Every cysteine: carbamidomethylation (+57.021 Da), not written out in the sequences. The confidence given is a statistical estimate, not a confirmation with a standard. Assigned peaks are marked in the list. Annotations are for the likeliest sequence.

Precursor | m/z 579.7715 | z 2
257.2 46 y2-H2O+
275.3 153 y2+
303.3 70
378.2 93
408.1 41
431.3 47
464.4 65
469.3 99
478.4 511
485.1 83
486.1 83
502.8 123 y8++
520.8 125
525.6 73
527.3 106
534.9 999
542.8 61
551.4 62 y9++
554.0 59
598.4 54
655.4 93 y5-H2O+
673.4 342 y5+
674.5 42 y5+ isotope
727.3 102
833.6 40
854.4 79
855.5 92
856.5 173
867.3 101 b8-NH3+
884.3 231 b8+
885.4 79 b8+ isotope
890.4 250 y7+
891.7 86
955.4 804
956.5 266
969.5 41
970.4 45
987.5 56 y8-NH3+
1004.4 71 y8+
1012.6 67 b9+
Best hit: GPNGCPWDKK (secure, 99%)
PTMs: only the fixed ones
Elemental formula: C50H75N15O15S
Precursor mass error: -0.3 ppm
Share of listed intensity explained: 29%
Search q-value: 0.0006
Protein: Uncharacterized protein YabN (yabN, P37556)
Location: 245-254
Protein's organism: Bacillus subtilis
Observed mass: 1157.528 Da
Order not shown by the fragments: G4-C5, P6-D8

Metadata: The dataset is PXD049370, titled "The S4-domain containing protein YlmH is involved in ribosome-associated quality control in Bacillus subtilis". The biological material was derived from Bacillus subtilis subsp. subtilis str. 168. Recorded for this sample: strain: 168; material: cells; medium: LB; extract: anti-FLAG affinity pull-down, in-gel tryptic digest. Proteins were proteolysed with trypsin. Instrument of acquisition: Q Exactive Plus. Fragment m/z values are accurate only to about 0.5.